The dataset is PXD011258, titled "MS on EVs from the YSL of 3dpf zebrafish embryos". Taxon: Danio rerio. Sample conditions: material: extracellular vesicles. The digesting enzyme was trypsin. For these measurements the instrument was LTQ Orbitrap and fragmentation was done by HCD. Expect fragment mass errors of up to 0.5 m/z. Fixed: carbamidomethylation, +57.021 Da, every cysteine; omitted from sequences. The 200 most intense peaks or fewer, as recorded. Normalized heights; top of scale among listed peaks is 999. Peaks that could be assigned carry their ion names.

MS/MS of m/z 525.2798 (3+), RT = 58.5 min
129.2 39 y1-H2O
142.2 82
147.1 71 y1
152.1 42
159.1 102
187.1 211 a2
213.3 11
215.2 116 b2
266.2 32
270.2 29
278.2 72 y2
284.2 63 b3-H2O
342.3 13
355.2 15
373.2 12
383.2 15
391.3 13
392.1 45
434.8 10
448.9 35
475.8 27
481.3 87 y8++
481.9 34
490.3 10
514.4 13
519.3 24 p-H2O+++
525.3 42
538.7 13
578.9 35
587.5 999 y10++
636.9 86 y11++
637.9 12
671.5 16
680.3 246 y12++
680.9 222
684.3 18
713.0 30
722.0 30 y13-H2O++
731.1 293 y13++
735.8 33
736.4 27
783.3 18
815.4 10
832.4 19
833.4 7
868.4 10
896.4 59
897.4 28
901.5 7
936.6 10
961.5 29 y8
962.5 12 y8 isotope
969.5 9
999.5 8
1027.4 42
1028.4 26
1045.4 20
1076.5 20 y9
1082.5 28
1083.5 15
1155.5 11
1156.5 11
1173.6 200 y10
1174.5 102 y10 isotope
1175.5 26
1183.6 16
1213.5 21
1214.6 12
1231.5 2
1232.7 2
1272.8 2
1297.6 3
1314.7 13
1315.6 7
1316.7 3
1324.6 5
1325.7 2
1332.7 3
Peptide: LTSVPDEGREVLMK
ID confidence: 0.99
Modified residues: none; Calculated monoisotopic mass: 1572.8181 Da; Error: -0.4 ppm; Explained intensity: 65%; Backbone bonds with an ion: 8 of 13; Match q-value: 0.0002; Organism: Danio rerio